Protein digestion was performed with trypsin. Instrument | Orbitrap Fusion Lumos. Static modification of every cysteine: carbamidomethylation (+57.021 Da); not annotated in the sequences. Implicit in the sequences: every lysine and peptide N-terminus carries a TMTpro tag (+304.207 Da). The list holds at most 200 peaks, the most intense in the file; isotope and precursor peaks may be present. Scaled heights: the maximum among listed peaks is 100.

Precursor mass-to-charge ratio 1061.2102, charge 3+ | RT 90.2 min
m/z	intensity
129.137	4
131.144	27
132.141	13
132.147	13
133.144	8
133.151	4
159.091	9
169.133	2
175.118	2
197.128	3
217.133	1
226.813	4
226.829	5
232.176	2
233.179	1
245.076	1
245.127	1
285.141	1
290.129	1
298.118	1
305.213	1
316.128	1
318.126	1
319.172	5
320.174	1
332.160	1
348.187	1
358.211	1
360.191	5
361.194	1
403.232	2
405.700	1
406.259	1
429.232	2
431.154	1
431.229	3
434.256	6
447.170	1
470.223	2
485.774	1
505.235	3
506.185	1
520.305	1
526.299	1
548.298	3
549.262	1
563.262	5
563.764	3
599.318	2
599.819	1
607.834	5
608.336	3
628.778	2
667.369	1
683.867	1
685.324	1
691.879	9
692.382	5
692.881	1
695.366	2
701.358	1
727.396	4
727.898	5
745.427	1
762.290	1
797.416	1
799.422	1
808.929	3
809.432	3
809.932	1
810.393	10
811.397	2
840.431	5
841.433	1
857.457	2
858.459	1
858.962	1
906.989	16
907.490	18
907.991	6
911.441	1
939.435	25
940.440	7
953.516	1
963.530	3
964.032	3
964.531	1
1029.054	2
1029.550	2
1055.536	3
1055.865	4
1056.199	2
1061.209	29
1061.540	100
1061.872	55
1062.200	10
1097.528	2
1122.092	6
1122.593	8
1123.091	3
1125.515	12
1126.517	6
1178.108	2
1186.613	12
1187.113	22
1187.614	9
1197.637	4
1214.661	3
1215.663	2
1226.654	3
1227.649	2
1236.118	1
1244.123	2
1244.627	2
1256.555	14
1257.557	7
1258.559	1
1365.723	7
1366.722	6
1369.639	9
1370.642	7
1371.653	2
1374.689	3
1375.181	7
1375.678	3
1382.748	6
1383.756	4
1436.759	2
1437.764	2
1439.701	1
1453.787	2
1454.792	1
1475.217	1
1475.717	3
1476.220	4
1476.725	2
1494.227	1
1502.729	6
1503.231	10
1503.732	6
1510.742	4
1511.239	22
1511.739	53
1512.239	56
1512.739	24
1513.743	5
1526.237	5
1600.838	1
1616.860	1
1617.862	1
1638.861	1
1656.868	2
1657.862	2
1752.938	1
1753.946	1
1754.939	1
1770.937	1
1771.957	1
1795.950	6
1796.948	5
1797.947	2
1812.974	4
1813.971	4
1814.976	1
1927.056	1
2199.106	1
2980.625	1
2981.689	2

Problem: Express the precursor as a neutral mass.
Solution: In daltons, 3180.609, from (m/z − 1.00728) × 3.

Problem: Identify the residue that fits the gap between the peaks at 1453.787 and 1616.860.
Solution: The peaks are 163.073 apart, matching tyrosine (Y) with residue mass 163.063.

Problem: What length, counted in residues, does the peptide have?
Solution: A total of 25 residues.

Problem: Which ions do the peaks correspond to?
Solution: reporter 129.137, reporter 131.144, reporter 132.141, reporter 132.147, reporter 133.144, reporter 133.151, Imm-W 159.091, int(PV-CO) 169.133, y_1 175.118, int(PV) 197.128, int(DE) 245.076, y_2-NH3 245.127, int(EW-H2O) 298.118, cleaved tag 305.213, int(EW) 316.128, int(WM) 318.126, y_3 319.172, y_3 isotope 320.174, int(YAP) 332.160, int(PFI) 358.211, int(PVY) 360.191, int(PVY) isotope 361.194, a_1 406.259, y_8++ 429.232, int(DEW) 431.154, int(PVYA) 431.229, b_1 434.256, int(EWM) 447.170, y_9++ 485.774, y_5 505.235, int(NFDE) 506.185, a_2 520.305, int(PAPFI) 526.299, b_2 548.298, y_11-NH3++ 599.318, y_11-NH3++ isotope 599.819, y_11++ 607.834, y_11++ isotope 608.336, a_3 667.369, y_13++ 691.879, y_13++ isotope 692.382, y_13++ 2nd isotope 692.881, b_3 695.366, y_14++ 727.396, y_14++ isotope 727.898, y_15++ 808.929, y_15++ isotope 809.432, y_15++ 2nd isotope 809.932, b_4 810.393, b_4 isotope 811.397, y_8-NH3 840.431, y_8-NH3 isotope 841.433, y_8 857.457, y_8 isotope 858.459, y_17++ 906.989, y_17++ isotope 907.490, y_17++ 2nd isotope 907.991, a_5 911.441, b_5 939.435, b_5 isotope 940.440, y_9-NH3 953.516, y_18++ 963.530, y_18++ isotope 964.032, y_18++ 2nd isotope 964.531, y_19++ 1029.054, y_19++ isotope 1029.550, prec-NH3+++ 1055.536, prec-NH3+++ isotope 1055.865, prec-NH3+++ 2nd isotope 1056.199, prec+++ 1061.209, prec+++ isotope 1061.540, prec+++ 2nd isotope 1061.872, prec+++ 3rd isotope 1062.200, y_20++ 1122.092, y_20++ isotope 1122.593, y_20++ 2nd isotope 1123.091, b_6 1125.515, b_6 isotope 1126.517, y_21-NH3++ 1178.108, y_21++ 1186.613, y_21++ isotope 1187.113, y_21++ 2nd isotope 1187.614, y_11-NH3 1197.637, y_11 1214.661, y_11 isotope 1215.663, y_22++ 1244.123, y_22++ isotope 1244.627, b_7 1256.555, b_7 isotope 1257.557, b_7 2nd isotope 1258.559, y_13-NH3 1365.723, y_13-NH3 isotope 1366.722, b_8 1369.639, b_8 isotope 1370.642, b_8 2nd isotope 1371.653, y_24++ 1374.689, y_24++ isotope 1375.181, y_24++ 2nd isotope 1375.678, y_13 1382.748, y_13 isotope 1383.756, y_14-NH3 1436.759, y_14-NH3 isotope 1437.764, y_14 1453.787, y_14 isotope 1454.792, y_15 1616.860, y_15 isotope 1617.862, y_17-NH3 1795.950, y_17-NH3 isotope 1796.948, y_17-NH3 2nd isotope 1797.947, y_17 1812.974, y_17 isotope 1813.971, y_17 2nd isotope 1814.976

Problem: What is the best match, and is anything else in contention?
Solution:
- ENFDEWMIPVYAPAPFIPVRGEGSR: 0.99

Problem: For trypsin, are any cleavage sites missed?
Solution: Yes, 1; the enzyme did not cut after R20.